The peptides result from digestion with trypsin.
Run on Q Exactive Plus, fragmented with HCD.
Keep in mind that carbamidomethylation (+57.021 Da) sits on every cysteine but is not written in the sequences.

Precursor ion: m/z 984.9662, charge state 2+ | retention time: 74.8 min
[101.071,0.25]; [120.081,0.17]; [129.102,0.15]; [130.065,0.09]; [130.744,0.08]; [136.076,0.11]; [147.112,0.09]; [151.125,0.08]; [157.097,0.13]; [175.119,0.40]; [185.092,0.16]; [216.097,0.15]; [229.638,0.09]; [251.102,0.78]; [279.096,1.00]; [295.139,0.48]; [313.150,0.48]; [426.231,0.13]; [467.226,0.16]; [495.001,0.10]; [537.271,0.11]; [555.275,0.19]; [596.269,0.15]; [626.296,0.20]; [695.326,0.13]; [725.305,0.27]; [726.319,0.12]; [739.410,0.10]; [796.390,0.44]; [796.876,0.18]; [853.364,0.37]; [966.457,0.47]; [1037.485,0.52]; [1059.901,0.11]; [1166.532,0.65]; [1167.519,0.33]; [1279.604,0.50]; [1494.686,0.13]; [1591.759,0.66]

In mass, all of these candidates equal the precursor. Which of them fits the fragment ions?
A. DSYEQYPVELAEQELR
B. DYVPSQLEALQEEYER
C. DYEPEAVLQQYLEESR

DYVPSQLEALQEEYER, option B.

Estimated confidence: very high, 99%
Marked peaks:
  175.119 y1+
  467.226 y3+
  596.269 y4+
  725.305 y5+
  853.364 y6+
  966.457 y7+
  1037.485 y8+
  1166.532 y9+
  1279.604 y10+
  1494.686 y12+
  1591.759 y13+
  796.390 y13++
  279.096 b2+
  695.326 y11-H2O++
  251.102 a2+
  157.097 internal PS-CO
  185.092 internal PS
  216.097 internal SQ
  295.139 internal PSQ-H2O
  313.150 internal PSQ
  426.231 internal PSQL
  555.275 internal PSQLE
  101.071 immonium Q
  136.076 immonium Y